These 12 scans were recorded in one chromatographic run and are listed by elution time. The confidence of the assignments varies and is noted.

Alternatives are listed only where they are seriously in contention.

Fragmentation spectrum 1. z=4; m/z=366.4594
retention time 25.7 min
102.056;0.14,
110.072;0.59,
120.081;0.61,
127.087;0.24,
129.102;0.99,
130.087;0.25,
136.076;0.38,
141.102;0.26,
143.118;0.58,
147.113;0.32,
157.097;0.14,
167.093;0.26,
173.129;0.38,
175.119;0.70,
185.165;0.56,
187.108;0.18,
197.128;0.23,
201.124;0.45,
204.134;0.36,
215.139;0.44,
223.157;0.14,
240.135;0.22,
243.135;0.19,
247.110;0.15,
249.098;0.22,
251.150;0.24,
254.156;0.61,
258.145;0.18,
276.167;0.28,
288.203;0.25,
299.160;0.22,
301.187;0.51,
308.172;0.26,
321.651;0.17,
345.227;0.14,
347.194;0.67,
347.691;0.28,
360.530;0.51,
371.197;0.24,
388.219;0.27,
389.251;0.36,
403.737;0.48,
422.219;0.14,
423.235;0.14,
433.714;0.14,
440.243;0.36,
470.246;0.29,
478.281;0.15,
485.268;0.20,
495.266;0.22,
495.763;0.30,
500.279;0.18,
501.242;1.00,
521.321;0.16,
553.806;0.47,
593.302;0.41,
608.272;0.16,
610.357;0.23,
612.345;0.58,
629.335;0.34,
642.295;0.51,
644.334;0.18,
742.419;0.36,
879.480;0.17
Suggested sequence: VGSLVQHLKPGD[Carbamidomethyl]R (prob. 0.70) or another sequence or form (prob. 0.30)
Peak identities:
ion	m/z
y(1) +R	175.12
y(4) +PGD[Carbamidomethyl]	501.24
y(5) +K	629.34
y(6) +L	742.42
y(7) +H	879.48
y(7)^2	440.24
y(9)^2 +VQ	553.81
y(10)^2 +L	610.36
b(2) +VG	157.10
y(8)-18^2	495.27
y(8)-17^2	495.76
b(10)-18^2	521.32
a(2)	129.10
int(GSL-18)	240.14
int(GSL)	258.15
int(LVQH)	478.28
imm(H)	110.07

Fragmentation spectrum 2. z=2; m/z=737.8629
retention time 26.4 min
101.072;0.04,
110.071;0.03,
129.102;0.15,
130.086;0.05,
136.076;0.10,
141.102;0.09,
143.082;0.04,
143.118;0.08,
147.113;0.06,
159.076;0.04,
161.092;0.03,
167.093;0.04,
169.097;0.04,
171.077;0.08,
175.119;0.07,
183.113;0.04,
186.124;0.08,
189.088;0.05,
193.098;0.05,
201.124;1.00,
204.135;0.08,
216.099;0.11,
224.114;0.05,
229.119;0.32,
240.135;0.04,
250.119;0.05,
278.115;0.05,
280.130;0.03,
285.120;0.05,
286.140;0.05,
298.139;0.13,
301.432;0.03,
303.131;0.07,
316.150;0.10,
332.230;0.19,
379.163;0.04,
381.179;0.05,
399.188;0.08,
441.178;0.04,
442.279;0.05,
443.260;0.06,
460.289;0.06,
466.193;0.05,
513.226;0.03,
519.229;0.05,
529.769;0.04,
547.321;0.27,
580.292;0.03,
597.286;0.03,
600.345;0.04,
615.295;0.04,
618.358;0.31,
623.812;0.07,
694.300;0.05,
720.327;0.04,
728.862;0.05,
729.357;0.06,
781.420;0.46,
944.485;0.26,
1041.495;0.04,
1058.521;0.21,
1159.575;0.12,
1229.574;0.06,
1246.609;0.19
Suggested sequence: DISTNYYASQK[Carbamidomethyl]K (prob. 0.75) or another sequence or form (prob. 0.25)
Peak identities:
ion	m/z
y(1) +K	147.11
y(2) +K[Carbamidomethyl]	332.23
y(3) +Q	460.29
y(4) +S	547.32
y(5) +A	618.36
y(6) +Y	781.42
y(7) +Y	944.49
y(8) +N	1058.52
y(8)^2	529.77
y(9) +T	1159.58
y(9)^2	580.29
y(10) +S	1246.61
y(10)^2	623.81
b(2) +DI	229.12
b(3) +S	316.15
b(6) +TNY	694.30
y(1)-18	129.10
y(1)-17	130.09
y(3)-18	442.28
y(3)-17	443.26
y(5)-18	600.35
y(8)-17	1041.50
y(10)-17	1229.57
y(10)-17^2	615.30
b(3)-18	298.14
b(4)-18	399.19
b(5)-18	513.23
a(2)	201.12
parent-18^2	728.86
parent-17^2	729.36
int(AS)	159.08
int(ST-28)	161.09
int(ST-18)	171.08
int(ST)	189.09
int(TN)	216.10
int(NY-28)	250.12
int(NY)	278.12
int(STN-18)	285.12
int(STN)	303.13
int(TNY)	379.16
int(NYY)	441.18
int(STNY)	466.19
imm(Q)	101.07
imm(Y)	136.08

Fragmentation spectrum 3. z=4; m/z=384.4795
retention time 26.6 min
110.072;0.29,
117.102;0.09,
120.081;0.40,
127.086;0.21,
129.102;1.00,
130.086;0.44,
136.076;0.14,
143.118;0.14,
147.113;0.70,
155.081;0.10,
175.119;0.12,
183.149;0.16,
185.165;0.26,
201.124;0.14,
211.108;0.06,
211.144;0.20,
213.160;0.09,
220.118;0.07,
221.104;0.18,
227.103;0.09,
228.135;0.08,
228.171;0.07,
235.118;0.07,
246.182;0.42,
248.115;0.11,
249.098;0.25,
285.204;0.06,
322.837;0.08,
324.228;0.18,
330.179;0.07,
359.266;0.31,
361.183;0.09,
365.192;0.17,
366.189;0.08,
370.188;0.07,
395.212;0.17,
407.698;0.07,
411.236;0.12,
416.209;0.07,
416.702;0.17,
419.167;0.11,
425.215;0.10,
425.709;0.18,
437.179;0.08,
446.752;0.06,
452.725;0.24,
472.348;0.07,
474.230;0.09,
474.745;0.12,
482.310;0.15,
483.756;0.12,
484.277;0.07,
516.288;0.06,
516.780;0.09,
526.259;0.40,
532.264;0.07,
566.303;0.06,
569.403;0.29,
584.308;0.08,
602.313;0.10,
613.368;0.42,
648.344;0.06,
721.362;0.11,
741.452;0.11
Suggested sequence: VQHSTLKD[Carbamidomethyl]PLIVK (prob. 0.70) or another sequence or form (prob. 0.30)
Peak identities:
ion	m/z
y(1) +K	147.11
y(2) +V	246.18
y(3) +I	359.27
y(4) +L	472.35
y(5) +P	569.40
y(5)^2	285.20
y(6) +D[Carbamidomethyl]	741.45
b(2) +VQ	228.14
b(3) +H	365.19
b(8)^2	483.76
b(8)^3	322.84
y(1)-18	129.10
y(1)-17	130.09
y(2)-18	228.17
b(2)-17	211.11
b(6)-18	648.34
b(8)-18^2	474.75
int(PLI)	324.23
imm(H)	110.07

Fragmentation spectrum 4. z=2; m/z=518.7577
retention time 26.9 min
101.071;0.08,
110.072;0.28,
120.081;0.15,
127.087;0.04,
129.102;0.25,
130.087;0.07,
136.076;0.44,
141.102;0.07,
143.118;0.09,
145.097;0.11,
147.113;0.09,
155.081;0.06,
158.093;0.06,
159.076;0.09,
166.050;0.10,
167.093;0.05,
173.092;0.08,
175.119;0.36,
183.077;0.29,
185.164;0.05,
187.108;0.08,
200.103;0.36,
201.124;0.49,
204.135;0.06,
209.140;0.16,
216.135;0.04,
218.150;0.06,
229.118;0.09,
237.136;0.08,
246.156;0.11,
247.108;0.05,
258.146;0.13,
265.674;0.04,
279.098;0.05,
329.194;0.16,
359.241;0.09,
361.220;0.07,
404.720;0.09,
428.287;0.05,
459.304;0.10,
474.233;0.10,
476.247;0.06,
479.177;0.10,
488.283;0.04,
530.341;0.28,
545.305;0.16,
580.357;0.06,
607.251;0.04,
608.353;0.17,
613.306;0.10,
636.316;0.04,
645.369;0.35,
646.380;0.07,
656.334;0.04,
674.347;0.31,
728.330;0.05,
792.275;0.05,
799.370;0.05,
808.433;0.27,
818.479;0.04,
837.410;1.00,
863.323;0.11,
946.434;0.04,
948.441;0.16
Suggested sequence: AQYEE[Carbamidomethyl]LAR (prob. 0.60) or AQYE[Carbamidomethyl]ELAR (prob. 0.05) or another sequence or form (prob. 0.35)
These differ only in where the modification sits.
Peak identities, taking the likeliest candidate:
ion	m/z
y(1) +R	175.12
y(2) +A	246.16
y(3) +L	359.24
y(4) +E[Carbamidomethyl]	545.31
y(5) +E	674.35
y(6) +Y	837.41
b(2) +AQ	200.10
y(1)-17	158.09
y(5)-18	656.33
y(7)-17	948.44
y(7)-18^2	474.23
b(2)-17	183.08
int(YEE[Carbamidomethyl])	479.18
imm(Q)	101.07
imm(Y)	136.08

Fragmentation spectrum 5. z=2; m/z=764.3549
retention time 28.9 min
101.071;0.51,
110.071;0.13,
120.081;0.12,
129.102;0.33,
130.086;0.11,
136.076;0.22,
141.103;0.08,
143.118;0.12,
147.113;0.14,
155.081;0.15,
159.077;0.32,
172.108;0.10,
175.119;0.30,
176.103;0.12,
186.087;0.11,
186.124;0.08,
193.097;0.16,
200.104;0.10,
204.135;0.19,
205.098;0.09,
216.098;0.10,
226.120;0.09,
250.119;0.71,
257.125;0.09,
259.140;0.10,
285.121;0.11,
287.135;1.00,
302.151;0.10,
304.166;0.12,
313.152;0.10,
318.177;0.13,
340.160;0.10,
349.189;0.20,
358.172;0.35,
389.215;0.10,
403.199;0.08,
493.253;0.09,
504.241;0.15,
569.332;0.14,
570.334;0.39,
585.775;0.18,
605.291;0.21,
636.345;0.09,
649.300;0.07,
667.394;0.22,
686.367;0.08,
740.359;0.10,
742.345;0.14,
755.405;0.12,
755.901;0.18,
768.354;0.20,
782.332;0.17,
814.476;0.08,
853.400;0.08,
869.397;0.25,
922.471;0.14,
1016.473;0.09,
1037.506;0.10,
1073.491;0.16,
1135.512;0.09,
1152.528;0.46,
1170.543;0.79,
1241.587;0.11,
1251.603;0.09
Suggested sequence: no peptide assigned

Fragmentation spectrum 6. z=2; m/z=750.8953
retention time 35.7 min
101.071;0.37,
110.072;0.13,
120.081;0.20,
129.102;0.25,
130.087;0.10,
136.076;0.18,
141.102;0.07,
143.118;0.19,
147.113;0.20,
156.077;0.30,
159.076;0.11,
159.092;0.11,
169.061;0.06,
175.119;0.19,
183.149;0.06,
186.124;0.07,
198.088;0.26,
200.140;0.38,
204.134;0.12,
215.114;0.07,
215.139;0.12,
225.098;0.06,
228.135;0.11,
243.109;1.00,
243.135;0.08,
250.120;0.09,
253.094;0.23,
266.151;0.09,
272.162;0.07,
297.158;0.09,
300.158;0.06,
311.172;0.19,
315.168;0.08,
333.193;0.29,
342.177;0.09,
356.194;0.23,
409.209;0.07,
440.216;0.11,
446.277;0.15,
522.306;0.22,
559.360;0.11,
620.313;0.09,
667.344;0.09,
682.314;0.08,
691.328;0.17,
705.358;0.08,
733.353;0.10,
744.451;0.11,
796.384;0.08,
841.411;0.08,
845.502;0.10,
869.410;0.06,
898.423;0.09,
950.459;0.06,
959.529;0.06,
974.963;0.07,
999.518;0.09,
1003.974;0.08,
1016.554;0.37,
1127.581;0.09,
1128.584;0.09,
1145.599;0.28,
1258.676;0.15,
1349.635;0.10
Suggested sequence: [Carbamidomethyl]-ANLEGNTGQLLWK (prob. 0.65) or another sequence or form (prob. 0.35)
Peak identities:
ion	m/z
y(1) +K	147.11
y(2) +W	333.19
y(3) +L	446.28
y(4) +L	559.36
y(8)	959.53
y(9) +G	1016.55
y(10) +E	1145.60
y(11) +L	1258.68
b(2) +[Carbamidomethyl]-AN	243.11
b(3) +L	356.19
y(1)-18	129.10
y(1)-17	130.09
y(10)-18	1127.58
b(2)-18	225.10
a(1)	101.07
a(2)	215.11
int(TG)	159.08
int(NL-28)	200.14
int(LE-28)	215.14
int(NL)	228.14
int(LE)	243.14
int(LEG)	300.16
imm(W)	159.09
y(10)-18 M+1	1128.58

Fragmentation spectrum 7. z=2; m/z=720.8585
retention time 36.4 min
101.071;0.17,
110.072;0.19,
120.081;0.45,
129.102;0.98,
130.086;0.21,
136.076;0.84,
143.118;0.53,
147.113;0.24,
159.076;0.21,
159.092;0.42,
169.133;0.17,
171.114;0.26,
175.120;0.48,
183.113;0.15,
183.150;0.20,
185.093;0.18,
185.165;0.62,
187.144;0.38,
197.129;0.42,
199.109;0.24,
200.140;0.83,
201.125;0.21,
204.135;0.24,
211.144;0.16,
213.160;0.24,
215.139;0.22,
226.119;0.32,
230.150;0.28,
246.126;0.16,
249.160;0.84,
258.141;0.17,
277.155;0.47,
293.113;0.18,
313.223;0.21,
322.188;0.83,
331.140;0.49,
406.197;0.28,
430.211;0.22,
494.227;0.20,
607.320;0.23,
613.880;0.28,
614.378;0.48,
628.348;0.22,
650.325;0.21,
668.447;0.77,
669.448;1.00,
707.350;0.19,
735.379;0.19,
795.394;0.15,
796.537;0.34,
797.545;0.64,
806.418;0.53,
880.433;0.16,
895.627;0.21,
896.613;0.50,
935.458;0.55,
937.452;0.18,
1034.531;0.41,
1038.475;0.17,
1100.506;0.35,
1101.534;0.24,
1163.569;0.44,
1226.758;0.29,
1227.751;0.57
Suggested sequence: LYEVEAQVADFR as its M+1 isotope (prob. 0.90)
Mods: none
Intensity explained: 29%
Peak identities:
ion	m/z
y(1) +R	175.12
y(2) +F	322.19
y(5) +VAD	607.32
y(6) +Q	735.38
y(7) +A	806.42
y(8) +E	935.46
y(9) +V	1034.53
y(10) +E	1163.57
b(2) +LY	277.16
b(3) +E	406.20
a(2)	249.16
imm(Q)	101.07
imm(F)	120.08
imm(Y)	136.08

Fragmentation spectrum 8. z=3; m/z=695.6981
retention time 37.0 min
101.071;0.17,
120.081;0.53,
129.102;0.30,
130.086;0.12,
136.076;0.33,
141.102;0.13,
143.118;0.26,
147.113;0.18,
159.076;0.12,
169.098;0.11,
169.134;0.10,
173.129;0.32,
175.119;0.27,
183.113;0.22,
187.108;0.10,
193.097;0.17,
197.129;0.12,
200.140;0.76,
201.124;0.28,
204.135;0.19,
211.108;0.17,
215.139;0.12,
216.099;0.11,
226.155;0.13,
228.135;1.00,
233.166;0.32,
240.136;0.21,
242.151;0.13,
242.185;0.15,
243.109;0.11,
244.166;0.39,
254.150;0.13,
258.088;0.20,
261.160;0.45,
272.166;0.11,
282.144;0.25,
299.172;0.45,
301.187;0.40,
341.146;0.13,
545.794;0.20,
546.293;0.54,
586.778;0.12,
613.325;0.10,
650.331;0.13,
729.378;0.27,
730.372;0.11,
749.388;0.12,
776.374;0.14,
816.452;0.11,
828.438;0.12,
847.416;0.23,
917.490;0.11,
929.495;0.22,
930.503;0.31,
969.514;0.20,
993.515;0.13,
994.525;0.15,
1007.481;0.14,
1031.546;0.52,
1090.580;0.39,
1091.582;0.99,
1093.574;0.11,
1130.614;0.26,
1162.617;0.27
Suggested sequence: SLQNQITNSGLTVELD[Carbamidomethyl]APK (prob. 0.20) or SLQNQITNSGLTVE[Carbamidomethyl]LDAPK (prob. 0.15) or another sequence or form (prob. 0.65)
These differ only in where the modification sits.
Peak identities, taking the likeliest candidate:
ion	m/z
y(1) +K	147.11
y(2) +P	244.17
y(6)	729.38
y(8) +TV	929.50
b(2) +SL	201.12
y(1)-18	129.10
y(1)-17	130.09
y(2)-18	226.16
y(14)-17^2	749.39
b(2)-18	183.11
a(2)	173.13
a(3)	301.19
imm(Q)	101.07

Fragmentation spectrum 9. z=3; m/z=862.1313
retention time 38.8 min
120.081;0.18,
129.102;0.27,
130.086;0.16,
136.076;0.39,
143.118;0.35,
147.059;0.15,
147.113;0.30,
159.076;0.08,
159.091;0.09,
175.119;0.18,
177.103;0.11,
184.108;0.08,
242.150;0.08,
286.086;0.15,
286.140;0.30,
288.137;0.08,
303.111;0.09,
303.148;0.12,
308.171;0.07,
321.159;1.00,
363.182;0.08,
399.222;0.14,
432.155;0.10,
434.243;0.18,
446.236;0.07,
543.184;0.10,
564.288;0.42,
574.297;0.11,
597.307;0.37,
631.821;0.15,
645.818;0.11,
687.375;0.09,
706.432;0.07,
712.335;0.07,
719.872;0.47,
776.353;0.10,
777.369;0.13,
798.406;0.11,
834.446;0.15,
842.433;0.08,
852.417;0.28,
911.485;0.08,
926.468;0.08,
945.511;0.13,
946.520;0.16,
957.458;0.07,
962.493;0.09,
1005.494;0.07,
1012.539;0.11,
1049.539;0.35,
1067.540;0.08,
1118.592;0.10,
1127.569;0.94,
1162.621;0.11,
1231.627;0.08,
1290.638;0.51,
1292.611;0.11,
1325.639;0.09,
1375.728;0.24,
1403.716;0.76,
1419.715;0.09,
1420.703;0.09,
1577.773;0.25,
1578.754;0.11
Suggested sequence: KGLSEDVSISKFFDDPMLLELAK as its M+2 isotope (prob. 0.40) or VVAEARIHLNRSALESFLNTTDK (prob. 0.05) or another sequence or form (prob. 0.55)
More than one sequence is compatible with the scan.
Peak identities, taking the likeliest candidate:
ion	m/z
y(1) +K	147.11
b(13)^2	719.87
b(18)^2	1005.49
y(1)-18	129.10
y(1)-17	130.09
y(9)-17	1012.54
y(10)-17	1127.57
y(10)-17^2	564.29
y(12)-18	1420.70
b(8)-18	798.41
b(9)-18	911.49
imm(F)	120.08

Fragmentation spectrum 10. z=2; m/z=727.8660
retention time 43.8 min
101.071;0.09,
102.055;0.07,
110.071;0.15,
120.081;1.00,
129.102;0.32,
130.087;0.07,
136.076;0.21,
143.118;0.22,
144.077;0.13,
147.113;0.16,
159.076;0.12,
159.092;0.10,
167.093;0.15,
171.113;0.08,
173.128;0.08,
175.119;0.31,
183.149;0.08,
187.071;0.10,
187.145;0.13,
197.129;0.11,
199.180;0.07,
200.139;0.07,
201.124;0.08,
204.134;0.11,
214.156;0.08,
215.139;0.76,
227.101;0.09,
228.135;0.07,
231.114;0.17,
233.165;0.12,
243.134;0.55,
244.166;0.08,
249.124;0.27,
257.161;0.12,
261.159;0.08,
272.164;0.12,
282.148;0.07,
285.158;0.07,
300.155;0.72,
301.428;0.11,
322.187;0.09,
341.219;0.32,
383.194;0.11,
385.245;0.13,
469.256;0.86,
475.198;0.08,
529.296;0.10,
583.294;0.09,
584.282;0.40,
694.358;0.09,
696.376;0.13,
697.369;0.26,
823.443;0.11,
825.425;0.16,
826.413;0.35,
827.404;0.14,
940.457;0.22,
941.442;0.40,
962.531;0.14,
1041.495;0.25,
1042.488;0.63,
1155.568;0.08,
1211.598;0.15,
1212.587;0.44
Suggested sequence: LEGLTDEIN[Deamidated]FFR (prob. 0.99)
Mods: deamidation on N9
Intensity explained: 58%
Peak identities:
ion	m/z
y(1) +R	175.12
y(2) +F	322.19
y(3) +F	469.26
y(4) +N[Deamidated]	584.28
y(5) +I	697.37
y(6) +E	826.41
y(7) +D	941.44
y(8) +T	1042.49
y(9) +L	1155.57
y(10) +G	1212.59
b(2) +LE	243.13
b(3) +G	300.16
b(3)-18	282.15
a(2)	215.14
a(3)	272.16
int(GL-28)	143.12
int(EG-28)	159.08
int(GL)	171.11
int(EG)	187.07
imm(E)	102.06
imm(F)	120.08

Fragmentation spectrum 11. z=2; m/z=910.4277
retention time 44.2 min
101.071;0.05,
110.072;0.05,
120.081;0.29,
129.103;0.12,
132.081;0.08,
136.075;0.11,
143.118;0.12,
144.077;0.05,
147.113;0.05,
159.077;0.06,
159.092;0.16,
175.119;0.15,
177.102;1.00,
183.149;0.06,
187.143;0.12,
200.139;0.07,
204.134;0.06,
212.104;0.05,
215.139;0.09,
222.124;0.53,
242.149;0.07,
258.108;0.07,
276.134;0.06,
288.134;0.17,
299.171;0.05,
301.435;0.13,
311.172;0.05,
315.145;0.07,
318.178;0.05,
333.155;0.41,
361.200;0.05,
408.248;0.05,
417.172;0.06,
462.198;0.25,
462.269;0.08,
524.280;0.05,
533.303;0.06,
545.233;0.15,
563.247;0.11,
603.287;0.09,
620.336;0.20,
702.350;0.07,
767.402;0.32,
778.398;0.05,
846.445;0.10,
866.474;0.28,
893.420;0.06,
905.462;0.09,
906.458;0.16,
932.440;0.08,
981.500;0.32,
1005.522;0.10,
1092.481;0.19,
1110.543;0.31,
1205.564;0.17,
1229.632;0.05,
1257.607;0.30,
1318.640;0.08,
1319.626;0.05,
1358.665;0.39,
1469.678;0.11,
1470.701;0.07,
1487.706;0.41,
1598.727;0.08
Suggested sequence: [Carbamidomethyl]-FQETFEDVFSASSLR (prob. 0.70) or another sequence or form (prob. 0.30)
Peak identities:
ion	m/z
y(1) +R	175.12
y(4) +SSL	462.27
y(5) +A	533.30
y(6) +S	620.34
y(7) +F	767.40
y(8) +V	866.47
y(9) +D	981.50
y(10) +E	1110.54
y(11) +F	1257.61
y(12) +T	1358.67
y(13) +E	1487.71
b(2) +[Carbamidomethyl]-FQ	333.16
b(3) +E	462.20
b(4) +T	563.25
y(13)-18	1469.68
y(14)-17	1598.73
b(2)-18	315.15
b(4)-18	545.23
a(1)	177.10
int(SA)	159.08
int(QE)	258.11
imm(Q)	101.07
imm(F)	120.08

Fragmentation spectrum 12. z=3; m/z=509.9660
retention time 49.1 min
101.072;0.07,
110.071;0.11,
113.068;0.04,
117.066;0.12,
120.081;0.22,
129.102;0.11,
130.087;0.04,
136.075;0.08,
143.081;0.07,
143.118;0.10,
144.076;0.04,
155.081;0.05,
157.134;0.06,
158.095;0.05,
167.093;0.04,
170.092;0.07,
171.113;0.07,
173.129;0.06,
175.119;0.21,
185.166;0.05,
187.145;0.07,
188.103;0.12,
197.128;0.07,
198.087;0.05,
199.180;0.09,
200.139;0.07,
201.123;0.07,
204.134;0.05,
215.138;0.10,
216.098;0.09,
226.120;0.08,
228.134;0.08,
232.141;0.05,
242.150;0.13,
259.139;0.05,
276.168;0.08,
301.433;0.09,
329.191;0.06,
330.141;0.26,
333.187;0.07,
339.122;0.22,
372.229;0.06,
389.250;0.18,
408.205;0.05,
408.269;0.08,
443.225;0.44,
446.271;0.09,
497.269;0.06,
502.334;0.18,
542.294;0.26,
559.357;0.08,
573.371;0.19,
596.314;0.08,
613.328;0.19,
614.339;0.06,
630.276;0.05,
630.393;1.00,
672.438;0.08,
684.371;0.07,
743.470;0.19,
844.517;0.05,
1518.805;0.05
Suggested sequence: [Carbamidomethyl]-SANLVAATLGAILTR (prob. 0.75) or another sequence or form (prob. 0.25)
Peak identities:
ion	m/z
y(1) +R	175.12
y(2) +T	276.17
y(3) +L	389.25
y(4) +I	502.33
y(5) +A	573.37
y(6) +G	630.39
y(7) +L	743.47
y(8) +T	844.52
b(2) +[Carbamidomethyl]-SA	216.10
b(3) +N	330.14
b(4) +L	443.23
b(5) +V	542.29
b(6) +A	613.33
b(7) +A	684.37
y(1)-17	158.10
y(2)-17	259.14
y(3)-17	372.23
b(2)-18	198.09
a(1)	117.07
a(2)	188.10
int(AA)	143.08
int(VA-28)	143.12
int(VA)	171.11
int(TL-28)	187.15
int(TL-18)	197.13
int(NL-28)	200.14
int(TL)	215.14
int(NL)	228.13
int(VAA)	242.15

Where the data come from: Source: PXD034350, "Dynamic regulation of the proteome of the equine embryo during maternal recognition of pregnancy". The sample is from Equus caballus. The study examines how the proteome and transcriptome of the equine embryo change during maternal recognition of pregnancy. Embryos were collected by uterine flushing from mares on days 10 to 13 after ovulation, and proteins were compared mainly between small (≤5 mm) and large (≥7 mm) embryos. Embryo samples concentrated on 10K Amicon filters, short SDS-PAGE, in-gel reduction, alkylation, LysC and trypsin digestion; nano-LC on a 50 cm C18 EasySpray column coupled to a Q Exactive HF-X, data-dependent acquisition, MaxQuant analysis. Recorded for this sample: material: embryo (conceptus). Peptides were generated by digestion with trypsin. Note that fragmentation was by HCD.